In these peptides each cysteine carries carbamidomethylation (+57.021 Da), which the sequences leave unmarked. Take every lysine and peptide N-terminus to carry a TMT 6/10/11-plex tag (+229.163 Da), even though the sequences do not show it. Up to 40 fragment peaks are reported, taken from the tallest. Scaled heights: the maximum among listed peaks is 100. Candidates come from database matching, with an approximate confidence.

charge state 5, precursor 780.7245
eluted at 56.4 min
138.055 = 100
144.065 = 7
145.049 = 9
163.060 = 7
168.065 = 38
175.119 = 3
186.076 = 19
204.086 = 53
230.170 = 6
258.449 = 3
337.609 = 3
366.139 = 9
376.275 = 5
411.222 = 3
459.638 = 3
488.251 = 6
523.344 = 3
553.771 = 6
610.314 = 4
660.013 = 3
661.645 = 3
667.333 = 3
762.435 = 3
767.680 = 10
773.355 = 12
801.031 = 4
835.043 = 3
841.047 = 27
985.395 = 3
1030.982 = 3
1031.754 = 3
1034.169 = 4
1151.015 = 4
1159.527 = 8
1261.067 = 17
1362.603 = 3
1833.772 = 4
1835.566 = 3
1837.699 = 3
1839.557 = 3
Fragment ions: 138.06 ox HexNAc fragment, 144.07 ox HexNAc fragment, 168.07 ox HexNAc-2H2O, 175.12 y1, 186.08 ox HexNAc-H2O, 204.09 ox HexNAc, 230.17 intact tag, 366.14 ox HexHexNAc, 488.25 b6 2+, 553.77 b7 2+, 610.31 b8 2+, 667.33 b9 2+, 773.36 Y0 3+, 841.05 Y1 3+, 985.40 y8, 1159.53 Y0 2+, 1261.07 Y1 2+, 1362.60 Y2 2+
Assignment: RHEEGHMLN(+1581.56)CTCFGQGR (0.90)
Modified residues: an N-glycan of composition HexNAc3Hex6 on N9
Formula: C151[13C]4H248N35[15N]O74S3
Precursor error: -4.0 ppm
Bond coverage: 5 of 16
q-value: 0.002
Taxon: Mus musculus
Measured neutral mass: 3898.586 Da

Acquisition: Organism: Mus musculus. The sample: material: primary lung fibroblasts; tmt channels: control, hypoosmotic, hyperosmotic, low temperature, high temperature (duplicates) mixed in one run. The proteins had been digested by trypsin. Run on Q Exactive, fragmented with HCD.